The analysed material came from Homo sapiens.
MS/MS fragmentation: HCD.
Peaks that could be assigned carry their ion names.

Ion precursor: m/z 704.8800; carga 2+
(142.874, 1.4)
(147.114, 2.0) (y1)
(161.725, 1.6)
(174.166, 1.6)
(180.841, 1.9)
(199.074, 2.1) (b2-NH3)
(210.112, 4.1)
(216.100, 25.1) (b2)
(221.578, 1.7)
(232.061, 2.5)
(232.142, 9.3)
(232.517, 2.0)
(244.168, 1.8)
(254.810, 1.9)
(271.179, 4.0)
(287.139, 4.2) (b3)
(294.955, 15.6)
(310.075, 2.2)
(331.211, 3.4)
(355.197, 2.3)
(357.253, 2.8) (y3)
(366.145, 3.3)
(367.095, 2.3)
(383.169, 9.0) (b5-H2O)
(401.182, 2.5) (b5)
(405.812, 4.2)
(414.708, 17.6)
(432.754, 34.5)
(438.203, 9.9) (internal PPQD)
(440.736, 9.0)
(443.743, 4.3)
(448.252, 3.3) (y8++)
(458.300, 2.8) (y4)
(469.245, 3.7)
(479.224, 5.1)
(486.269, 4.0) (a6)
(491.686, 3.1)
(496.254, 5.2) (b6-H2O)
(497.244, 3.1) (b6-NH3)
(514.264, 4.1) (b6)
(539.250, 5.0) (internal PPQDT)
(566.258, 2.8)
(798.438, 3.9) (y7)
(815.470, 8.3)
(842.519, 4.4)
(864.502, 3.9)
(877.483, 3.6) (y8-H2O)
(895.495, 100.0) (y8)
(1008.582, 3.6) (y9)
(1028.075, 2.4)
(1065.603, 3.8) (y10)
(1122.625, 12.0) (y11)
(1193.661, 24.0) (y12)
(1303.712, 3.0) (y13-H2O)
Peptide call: SQAGGLPPQDTPIK
Confidence: confident, 99%
Modified residues: none; Molecular formula: C61H101N17O21; Share of listed intensity explained: 59%; From protein: TRAF3-interacting JNK-activating modulator (TRAF3IP3, Q9Y228); Location: 144-157; Organism: Homo sapiens